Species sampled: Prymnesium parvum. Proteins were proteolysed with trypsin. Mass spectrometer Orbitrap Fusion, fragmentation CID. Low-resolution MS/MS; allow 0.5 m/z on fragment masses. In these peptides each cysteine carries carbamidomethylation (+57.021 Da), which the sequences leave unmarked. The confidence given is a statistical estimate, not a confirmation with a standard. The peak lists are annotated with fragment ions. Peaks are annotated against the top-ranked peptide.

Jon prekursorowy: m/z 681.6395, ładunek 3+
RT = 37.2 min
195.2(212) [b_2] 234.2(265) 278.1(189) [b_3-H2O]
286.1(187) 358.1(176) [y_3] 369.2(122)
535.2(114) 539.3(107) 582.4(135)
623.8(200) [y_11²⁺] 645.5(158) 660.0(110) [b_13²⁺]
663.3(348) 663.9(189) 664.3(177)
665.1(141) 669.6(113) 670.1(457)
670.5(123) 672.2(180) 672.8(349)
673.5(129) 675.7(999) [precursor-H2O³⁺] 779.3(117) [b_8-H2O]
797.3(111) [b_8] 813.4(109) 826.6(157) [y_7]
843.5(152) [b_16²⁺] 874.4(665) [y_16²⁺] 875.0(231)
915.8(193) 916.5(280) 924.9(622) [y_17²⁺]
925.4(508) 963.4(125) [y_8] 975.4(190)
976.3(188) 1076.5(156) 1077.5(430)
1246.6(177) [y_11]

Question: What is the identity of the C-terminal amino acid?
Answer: Lysine [K].

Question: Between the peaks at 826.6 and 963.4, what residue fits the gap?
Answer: The observed gap, 136.8, agrees with the residue mass of histidine (H), 137.1.

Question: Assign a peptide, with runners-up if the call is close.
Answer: GHTMANGQPADHTGYFPNK - 99%

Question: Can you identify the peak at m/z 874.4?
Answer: The signal at m/z 874.4 is annotated y_16²⁺: the last 16 residues (MANGQPADHTGYFPNK), charge 2+.